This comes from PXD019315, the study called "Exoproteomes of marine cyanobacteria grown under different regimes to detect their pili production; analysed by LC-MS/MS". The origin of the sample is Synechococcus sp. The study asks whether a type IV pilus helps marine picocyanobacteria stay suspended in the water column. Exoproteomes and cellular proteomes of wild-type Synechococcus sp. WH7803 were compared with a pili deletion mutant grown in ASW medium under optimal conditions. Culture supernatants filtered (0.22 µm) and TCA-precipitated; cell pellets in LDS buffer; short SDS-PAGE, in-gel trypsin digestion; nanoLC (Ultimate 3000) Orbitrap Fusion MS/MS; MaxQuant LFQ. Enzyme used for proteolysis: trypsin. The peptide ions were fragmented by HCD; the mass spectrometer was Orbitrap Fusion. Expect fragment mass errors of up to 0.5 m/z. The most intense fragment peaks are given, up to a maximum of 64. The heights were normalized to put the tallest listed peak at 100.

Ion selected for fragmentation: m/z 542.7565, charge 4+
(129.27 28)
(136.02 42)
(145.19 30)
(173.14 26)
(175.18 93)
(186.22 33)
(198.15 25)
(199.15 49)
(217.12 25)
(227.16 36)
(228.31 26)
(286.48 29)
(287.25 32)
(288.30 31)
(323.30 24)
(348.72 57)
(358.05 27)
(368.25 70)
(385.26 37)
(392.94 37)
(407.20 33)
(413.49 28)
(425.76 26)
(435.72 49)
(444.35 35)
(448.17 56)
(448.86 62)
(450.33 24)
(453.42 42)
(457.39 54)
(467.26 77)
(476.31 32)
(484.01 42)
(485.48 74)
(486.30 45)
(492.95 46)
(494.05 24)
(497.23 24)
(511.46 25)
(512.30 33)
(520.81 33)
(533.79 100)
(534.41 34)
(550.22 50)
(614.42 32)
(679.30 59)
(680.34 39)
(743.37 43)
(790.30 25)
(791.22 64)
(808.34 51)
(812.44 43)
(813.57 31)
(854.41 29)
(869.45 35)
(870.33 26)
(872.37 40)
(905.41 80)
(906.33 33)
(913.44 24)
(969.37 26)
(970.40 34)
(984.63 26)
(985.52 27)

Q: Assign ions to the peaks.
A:
mz,ion
175.18,y1
467.26,y3
457.39,b8^2
492.95,b9^2
743.37,y5
812.44,b7
136.02,imm(Y)
872.37,y6
186.22,b2
614.42,y4
854.41,y6-18
984.63,b9
969.37,y7
913.44,b8
450.33,y3-17
323.30,b3

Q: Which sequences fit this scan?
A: KGHYLNVTANTPEEM[Oxidation]YER, almost certain

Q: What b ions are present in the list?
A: b2, b3, b7, b8 and b9.

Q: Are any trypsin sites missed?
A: Yes, 1: after K1.

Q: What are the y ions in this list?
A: y1, y3, y4, y5, y6 and y7.